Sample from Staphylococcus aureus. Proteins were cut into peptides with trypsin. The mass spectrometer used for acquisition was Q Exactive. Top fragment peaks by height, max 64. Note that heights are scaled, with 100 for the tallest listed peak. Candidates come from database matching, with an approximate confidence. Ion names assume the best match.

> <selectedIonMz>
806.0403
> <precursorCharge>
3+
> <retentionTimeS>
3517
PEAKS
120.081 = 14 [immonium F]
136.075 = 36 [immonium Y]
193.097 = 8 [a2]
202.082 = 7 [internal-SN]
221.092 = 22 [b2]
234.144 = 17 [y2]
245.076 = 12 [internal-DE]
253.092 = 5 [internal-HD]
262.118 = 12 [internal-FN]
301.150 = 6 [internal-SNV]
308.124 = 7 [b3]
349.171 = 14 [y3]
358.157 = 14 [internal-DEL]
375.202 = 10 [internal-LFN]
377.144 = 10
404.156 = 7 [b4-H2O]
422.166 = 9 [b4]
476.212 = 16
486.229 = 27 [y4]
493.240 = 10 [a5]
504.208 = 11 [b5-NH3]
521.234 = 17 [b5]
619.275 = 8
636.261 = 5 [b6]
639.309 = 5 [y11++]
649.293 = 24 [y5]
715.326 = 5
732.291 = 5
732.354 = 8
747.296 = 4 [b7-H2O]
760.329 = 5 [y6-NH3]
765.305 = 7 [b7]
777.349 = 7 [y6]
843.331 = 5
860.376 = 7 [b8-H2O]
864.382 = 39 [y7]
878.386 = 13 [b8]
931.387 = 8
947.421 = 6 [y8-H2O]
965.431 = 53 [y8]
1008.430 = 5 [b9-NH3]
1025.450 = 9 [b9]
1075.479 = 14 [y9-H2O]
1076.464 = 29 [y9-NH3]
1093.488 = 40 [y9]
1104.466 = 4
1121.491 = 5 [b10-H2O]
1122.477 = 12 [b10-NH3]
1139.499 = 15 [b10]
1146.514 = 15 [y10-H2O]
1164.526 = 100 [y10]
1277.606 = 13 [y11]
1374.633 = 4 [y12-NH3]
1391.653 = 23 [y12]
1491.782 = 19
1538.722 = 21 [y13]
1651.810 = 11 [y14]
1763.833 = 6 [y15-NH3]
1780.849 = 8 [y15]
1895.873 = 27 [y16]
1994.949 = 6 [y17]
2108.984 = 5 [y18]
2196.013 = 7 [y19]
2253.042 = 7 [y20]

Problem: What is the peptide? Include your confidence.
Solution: YGSNVDELFNIAQTSQYHDSK
Posterior probability: 0.99
Other candidates: none

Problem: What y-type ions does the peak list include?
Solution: y2, y3, y4, y5, y6, y7, y8, y9, y10, y11, y12, y13, y14, y15, y16, y17, y18, y19 and y20.

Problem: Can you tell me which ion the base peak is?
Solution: m/z 1164.526 represents y10, namely the last 10 residues (AQTSQYHDSK), charge 1+.